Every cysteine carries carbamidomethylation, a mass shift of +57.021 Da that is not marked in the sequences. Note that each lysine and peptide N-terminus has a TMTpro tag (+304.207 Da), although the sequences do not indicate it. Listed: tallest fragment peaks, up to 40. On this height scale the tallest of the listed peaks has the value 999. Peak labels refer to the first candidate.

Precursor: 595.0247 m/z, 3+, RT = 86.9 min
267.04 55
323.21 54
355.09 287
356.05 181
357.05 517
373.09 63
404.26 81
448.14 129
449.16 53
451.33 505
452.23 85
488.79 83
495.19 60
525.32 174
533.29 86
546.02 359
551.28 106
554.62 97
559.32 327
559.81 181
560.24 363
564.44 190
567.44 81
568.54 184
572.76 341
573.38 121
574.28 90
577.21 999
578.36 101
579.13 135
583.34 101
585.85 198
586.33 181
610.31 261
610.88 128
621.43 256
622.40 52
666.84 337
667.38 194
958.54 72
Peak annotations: {"y1": 451.33, "y2": 564.44, "y3": 621.43, "y5++": 448.14, "b1": 404.26, "b7++": 488.79, "b9++": 610.31, "b10++": 666.84, "y6-H2O++": 495.19, "y8-H2O++": 567.44, "b7-H2O": 958.54, "b8-H2O++": 572.76, "y1 isotope": 452.23, "y3 isotope": 622.40}
Best candidate: VVEGSLSWGLK
ID confidence: good
PTMs: only the fixed ones
Error: -0.8 ppm
Share of listed intensity explained: 32%
Cleavages seen: 6 of 10
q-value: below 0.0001
Protein: Htaa domain-containing protein (KY5_2268c, A0A291Q6Z4)
Protein's organism: Streptomyces formicae
Measured neutral mass: 1782.052 Da
Order not shown by the fragments: V2-L6

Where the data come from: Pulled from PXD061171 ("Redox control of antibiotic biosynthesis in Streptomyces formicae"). In terms of species, the sample is from Streptomyces formicae. Sample details: material: whole-cell biomass; medium: SFM agar; time: 5 days growth. Proteins were cut into peptides with trypsin. Which instrument and fragmentation? Orbitrap Eclipse and CID. Fragments were measured at unit resolution, so match them within 0.5 m/z.